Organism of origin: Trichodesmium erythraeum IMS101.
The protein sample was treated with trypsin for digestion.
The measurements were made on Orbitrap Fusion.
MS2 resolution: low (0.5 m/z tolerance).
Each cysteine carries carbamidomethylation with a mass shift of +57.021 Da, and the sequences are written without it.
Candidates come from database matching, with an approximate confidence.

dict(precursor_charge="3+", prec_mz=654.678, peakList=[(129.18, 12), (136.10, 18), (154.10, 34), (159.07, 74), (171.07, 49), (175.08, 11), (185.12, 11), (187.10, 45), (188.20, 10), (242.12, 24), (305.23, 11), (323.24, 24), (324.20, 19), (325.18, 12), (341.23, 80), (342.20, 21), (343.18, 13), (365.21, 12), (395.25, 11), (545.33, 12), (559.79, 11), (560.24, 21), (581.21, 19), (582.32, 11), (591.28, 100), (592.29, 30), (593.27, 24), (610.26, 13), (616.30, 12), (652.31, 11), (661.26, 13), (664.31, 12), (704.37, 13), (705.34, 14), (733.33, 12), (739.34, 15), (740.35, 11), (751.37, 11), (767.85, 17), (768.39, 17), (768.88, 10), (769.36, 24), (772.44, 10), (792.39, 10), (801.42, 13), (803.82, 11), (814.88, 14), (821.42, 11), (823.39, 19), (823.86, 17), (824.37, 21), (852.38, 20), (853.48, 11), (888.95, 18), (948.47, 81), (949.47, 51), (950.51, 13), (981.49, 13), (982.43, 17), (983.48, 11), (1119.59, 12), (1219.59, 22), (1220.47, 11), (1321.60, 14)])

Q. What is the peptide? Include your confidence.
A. SVLQTITTHELSEQTFK, 0.99

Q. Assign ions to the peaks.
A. a2 159.07, b2 187.10, y10 1219.59, y9++ 560.24, y7 852.38, y15++ 888.95, y13++ 767.85, y6 739.34, y10++ 610.26, y8 or b9 981.49, y11++ 661.26, y1-H2O 129.18, y3 395.25, y10 M+1 1220.47, y7 M+1 853.48, y5 652.31

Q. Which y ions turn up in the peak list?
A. y3, y5, y6, y7, y9, y10, y11, y13 and y15.

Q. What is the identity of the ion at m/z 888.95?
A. m/z 888.95 = y15++; the last 15 residues (LQTITTHELSEQTFK), charge 2+.